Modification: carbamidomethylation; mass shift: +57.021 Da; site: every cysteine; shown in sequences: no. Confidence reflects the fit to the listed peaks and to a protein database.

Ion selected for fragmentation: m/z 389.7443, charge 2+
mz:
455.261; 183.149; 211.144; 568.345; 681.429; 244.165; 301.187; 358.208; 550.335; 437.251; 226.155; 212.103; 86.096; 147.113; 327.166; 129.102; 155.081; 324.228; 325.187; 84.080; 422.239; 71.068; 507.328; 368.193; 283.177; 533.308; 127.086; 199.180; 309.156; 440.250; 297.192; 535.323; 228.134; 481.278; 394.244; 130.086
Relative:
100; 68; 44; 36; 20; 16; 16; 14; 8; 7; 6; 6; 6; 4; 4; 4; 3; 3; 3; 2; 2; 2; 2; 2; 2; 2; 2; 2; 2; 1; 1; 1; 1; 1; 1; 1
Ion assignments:
147.113 → y1
244.165 → y2
301.187 → y3
358.208 → y4
455.261 → y5
228.134 → y5 2+
568.345 → y6
681.429 → y7
211.144 → b2
324.228 → b3
535.323 → b6
129.102 → y1-H2O
130.086 → y1-NH3
226.155 → y2-H2O
283.177 → y3-H2O
183.149 → a2
507.328 → a6
127.086 → internal PG-CO
155.081 → internal PG
212.103 → internal PGG
309.156 → internal PGGP
325.187 → internal LPGG
84.080 → imm K-NH3
86.096 → imm L/I
Peptide call: PLLPGGPK (near certain)
Mods: none; Elemental formula: C37H63N9O9; Theoretical neutral mass: 777.4749 Da; Precursor error: -1.1 ppm; Cleavages seen: 7 of 7; Observed mass: 777.474 Da; Residues whose order the peaks leave open: none

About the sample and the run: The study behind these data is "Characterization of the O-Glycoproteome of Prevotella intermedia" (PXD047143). Taxon: Prevotella intermedia ATCC 25611 = DSM 20706. Recorded for this sample: strain: ATCC 25611. Digest: trypsin. Instrument = Orbitrap Fusion Lumos.